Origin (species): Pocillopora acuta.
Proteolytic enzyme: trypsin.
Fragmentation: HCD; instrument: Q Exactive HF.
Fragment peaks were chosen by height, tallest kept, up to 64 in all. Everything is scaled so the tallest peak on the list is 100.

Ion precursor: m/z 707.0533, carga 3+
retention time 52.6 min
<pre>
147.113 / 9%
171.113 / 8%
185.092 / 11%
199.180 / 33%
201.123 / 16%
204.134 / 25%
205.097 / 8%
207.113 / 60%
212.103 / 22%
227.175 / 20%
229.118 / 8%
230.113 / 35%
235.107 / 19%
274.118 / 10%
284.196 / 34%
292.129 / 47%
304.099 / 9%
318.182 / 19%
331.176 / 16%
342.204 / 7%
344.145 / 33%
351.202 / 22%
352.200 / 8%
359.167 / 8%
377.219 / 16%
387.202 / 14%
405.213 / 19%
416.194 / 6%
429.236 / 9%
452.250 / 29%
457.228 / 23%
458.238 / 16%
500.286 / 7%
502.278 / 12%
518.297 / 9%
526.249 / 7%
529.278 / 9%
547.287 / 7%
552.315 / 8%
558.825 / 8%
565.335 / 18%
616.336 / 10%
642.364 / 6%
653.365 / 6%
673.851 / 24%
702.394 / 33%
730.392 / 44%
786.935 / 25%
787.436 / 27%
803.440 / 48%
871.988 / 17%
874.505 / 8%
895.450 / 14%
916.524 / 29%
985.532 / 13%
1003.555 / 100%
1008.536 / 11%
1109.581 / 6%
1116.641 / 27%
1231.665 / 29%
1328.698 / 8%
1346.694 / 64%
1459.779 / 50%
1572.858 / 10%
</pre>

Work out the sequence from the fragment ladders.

The uncharged mass of the precursor at m/z 707.0533 (3+) is 2118.138 Da.

y ladder, starting at 19.018 for water plus a proton, read from the C-terminus:
y1 147.113: +128.095 = K
y2 204.134: +57.021 = G
y3 351.202: +147.068 = F
y4 452.250: +101.048 = T
y5 565.335: +113.085 = L/I
y6 702.394: +137.059 = H
y7 803.440: +101.046 = T
y8 916.524: +113.084 = L/I
y9 1003.555: +87.031 = S
y10 1116.641: +113.086 = L/I
y11 1231.665: +115.024 = D
y12 1346.694: +115.029 = D
y13 1459.779: +113.085 = L/I
y14 1572.858: +113.079 = L/I
MH+ exceeds the last y ion by 546.29, corresponding to a gap, not read here

b ions: N-terminus first, starting mass one proton (1.007):
b(n) 230.113: +229.106 = tentatively Q + T, order unknown
b(n) 547.287: +317.174 = a gap, not read here

So far the sequence reads <gap 229.106><gap 317.174>LLDDLSLTHLTFGK, with masses in place of the unread parts. Leu and Ile weigh the same, so both are written L.

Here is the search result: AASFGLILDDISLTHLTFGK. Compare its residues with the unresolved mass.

229.106 = AAS (calculated 229.106)
317.174 = FGL (calculated 317.174)
The whole peptide comes to 2118.136 Da, against 2118.138 measured.

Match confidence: 0.99
Identified fragments: [(147.113, "y1"), (204.134, "y2"), (351.202, "y3"), (452.250, "y4"), (565.335, "y5"), (702.394, "y6"), (803.440, "y7"), (916.524, "y8"), (1003.555, "y9"), (502.278, "y9 2+"), (1116.641, "y10"), (558.825, "y10 2+"), (1231.665, "y11"), (616.336, "y11 2+"), (1346.694, "y12"), (673.851, "y12 2+"), (1459.779, "y13"), (730.392, "y13 2+"), (1572.858, "y14"), (786.935, "y14 2+"), (871.988, "y16 2+"), (230.113, "b3"), (547.287, "b6"), (212.103, "b3-H2O"), (416.194, "b5-H2O"), (529.278, "b6-H2O"), (642.364, "b7-H2O"), (171.113, "internal-GL"), (199.180, "internal-LI-CO"), (201.123, "internal-IS"), (205.097, "internal-FG"), (207.113, "internal-SF-CO"), (227.175, "internal-LI"), (229.118, "internal-LD"), (235.107, "internal-SF"), (274.118, "internal-SFG-H2O"), (284.196, "internal-GLI"), (292.129, "internal-SFG"), (318.182, "internal-FGL"), (342.204, "internal-ILD"), (344.145, "internal-LDD"), (352.200, "internal-LTH"), (405.213, "internal-SFGL"), (429.236, "internal-DISL"), (457.228, "internal-ILDD"), (787.436, "y14 2+ isotope")]